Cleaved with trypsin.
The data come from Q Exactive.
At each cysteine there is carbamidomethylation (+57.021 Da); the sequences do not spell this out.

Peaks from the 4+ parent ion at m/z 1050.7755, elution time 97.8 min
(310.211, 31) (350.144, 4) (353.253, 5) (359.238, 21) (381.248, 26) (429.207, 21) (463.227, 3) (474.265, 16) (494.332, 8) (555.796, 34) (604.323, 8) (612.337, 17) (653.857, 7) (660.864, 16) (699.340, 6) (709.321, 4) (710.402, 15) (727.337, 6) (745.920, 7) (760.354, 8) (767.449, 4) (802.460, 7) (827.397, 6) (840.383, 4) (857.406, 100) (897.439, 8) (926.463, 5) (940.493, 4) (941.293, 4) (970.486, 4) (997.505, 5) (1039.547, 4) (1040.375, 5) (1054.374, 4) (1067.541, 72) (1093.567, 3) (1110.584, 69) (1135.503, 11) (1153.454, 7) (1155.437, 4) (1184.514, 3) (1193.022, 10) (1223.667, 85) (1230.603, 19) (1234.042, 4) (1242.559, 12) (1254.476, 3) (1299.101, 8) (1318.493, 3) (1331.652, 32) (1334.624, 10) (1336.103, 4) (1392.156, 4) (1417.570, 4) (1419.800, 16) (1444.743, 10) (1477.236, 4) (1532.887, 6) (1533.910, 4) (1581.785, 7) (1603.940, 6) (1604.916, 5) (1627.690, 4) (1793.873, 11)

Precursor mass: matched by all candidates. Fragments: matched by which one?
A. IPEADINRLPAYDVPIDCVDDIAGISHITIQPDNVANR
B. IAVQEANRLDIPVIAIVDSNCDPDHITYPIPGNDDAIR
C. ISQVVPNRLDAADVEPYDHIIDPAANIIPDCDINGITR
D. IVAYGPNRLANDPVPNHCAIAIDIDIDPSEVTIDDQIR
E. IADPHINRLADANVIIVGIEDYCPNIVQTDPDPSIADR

B fits best. Matched b and y ions per candidate: 0 for A, 27 for B, 0 for C, 0 for D and 1 for E.

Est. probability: 99%
Peak assignments: 857.406 is y8; 1223.667 is b11; 1067.541 is y10; 1110.584 is b10; 555.796 is b10 2+; 1331.652 is y12; 310.211 is internal IPV; 381.248 is internal PVIA; 359.238 is y3; 429.207 is y8 2+; 1230.603 is y11; 612.337 is b6; 1419.800 is b13; 474.265 is y4; 660.864 is b12 2+; 710.402 is b13 2+; 1242.559 is y22 2+; 1793.873 is y16; 1135.503 is y20 2+; 1193.022 is y21 2+; 1334.624 is y24 2+; 1444.743 is y13; 897.439 is y16 2+; 494.332 is internal PVIAI; 760.354 is y7; 1299.101 is y23 2+; 1581.785 is y14; 802.460 is b15 2+; 727.337 is internal PDHITY; 1532.887 is b14; 350.144 is internal PDH; 840.383 is y8-NH3; 1477.236 is b27-NH3 2+; 970.486 is y9; 1234.042 is y22-NH3 2+; 1184.514 is y21-NH3 2+; 463.227 is internal PDHI; 1093.567 is b10-NH3